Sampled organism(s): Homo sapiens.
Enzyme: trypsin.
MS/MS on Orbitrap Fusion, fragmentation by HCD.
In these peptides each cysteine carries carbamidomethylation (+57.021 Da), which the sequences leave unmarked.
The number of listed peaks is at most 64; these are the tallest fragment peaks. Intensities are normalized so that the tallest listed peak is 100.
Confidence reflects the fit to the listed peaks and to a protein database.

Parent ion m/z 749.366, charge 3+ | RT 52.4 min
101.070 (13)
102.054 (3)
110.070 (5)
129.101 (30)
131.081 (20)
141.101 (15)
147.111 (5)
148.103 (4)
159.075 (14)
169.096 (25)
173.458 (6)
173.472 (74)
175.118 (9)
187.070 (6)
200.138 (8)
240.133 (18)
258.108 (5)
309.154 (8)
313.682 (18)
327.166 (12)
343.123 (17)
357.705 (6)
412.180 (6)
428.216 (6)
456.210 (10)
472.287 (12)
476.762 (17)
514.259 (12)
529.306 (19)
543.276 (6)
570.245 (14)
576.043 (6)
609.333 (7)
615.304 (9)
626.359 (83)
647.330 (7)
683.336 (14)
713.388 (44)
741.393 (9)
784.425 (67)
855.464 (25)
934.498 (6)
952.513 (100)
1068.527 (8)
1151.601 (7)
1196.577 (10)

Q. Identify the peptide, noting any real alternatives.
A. SAS[Phospho]DINLKGEAQPAASPGPSLR [0.90]; alternatively S[Phospho]ASDINLKGEAQPAASPGPSLR [0.10]

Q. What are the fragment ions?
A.
mz,ion
175.118,y1 +R
472.287,y4 +PSL
529.306,y5 +G
626.359,y6 +P
313.682,y6(2+)
713.388,y7 +S
784.425,y8 +A
855.464,y9 +A
952.513,y10 +P
476.762,y10(2+)
1151.601,y12 +AQ
159.075,b2 +SA
609.333,y6-NH3
934.498,y10-H2O
343.123,b4-H3PO4
456.210,b5-H3PO4
570.245,b6-H3PO4
683.336,b7-H3PO4
1068.527,b11-H3PO4
1196.577,b12-H3PO4
131.081,a2
141.101,internal PA-CO
169.096,internal PA
187.070,internal GE
240.133,internal PAA
258.108,internal GEA
327.166,internal PAAS
101.070,immonium Q
102.054,immonium E

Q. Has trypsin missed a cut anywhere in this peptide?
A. The number of missed sites is 1: after K8.

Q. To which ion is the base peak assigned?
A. mz=952.513; ion=y10; description=the last 10 residues (PAASPGPSLR), charge 1+

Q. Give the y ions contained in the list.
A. y1, y4, y5, y6, y7, y8, y9, y10 and y12.

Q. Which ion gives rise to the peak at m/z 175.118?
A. m/z 175.118: y1, the last residue (R), charge 1+.